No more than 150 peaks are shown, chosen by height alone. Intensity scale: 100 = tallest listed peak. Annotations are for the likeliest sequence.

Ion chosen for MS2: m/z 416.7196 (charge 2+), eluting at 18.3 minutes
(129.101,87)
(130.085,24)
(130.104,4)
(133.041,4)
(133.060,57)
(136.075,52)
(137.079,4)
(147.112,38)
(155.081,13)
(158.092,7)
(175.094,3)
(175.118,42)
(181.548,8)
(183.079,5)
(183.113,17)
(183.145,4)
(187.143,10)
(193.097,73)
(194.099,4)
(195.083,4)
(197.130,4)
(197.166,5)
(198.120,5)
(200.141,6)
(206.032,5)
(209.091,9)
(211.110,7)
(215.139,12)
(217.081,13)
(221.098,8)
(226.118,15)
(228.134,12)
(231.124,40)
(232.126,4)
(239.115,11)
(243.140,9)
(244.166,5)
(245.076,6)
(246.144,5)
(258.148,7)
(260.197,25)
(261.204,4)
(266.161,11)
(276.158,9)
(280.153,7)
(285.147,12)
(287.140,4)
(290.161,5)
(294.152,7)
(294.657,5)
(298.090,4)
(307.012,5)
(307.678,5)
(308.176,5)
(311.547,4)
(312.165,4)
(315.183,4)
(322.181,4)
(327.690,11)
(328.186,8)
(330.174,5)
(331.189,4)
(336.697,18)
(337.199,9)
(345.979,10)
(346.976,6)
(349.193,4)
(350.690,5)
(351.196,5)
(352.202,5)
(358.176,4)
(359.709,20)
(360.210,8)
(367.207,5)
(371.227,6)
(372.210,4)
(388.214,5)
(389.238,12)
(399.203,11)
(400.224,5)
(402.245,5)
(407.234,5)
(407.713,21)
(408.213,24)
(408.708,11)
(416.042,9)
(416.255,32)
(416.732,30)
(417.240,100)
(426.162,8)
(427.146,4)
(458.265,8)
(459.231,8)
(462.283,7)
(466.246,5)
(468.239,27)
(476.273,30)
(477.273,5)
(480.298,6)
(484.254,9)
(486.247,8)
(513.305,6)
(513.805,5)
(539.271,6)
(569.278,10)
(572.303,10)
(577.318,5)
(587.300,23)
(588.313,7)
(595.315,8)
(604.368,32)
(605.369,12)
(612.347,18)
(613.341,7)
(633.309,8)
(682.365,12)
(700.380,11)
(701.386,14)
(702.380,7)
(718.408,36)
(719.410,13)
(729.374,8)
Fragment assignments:
133.060 → y1 +N
246.144 → y2 +L
484.254 → y4 +HT
612.347 → y5 +K
388.214 → y6^2 +Y
349.193 → b3 +GYK
486.247 → b4 +H
587.300 → b5 +T
294.152 → b5^2
700.380 → b6 +L
350.690 → b6^2
228.134 → y2-H2O
330.174 → y3-NH3
466.246 → y4-H2O
595.315 → y5-NH3
468.239 → b4-H2O
569.278 → b5-H2O
285.147 → b5-H2O^2
682.365 → b6-H2O
193.097 → a2
407.713 → precursor-H2O^2
408.213 → precursor-NH3^2
352.202 → int HTL
367.207 → int KHT
480.298 → int KHTL
136.075 → imm. Y
137.079 → imm. Y M+1
194.099 → a2 M+1
Top hit: GYKHTLN
Confidence: 98%
Formula: C37H57N11O11
Explained intensity: 28%
Neutral mass: 831.425 Da

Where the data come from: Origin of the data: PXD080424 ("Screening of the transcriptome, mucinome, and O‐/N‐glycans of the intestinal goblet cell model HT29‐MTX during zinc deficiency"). Sample origin: Homo sapiens. Protease used: trypsin. The measurements used Orbitrap Eclipse as the mass spectrometer and HCD for fragmentation.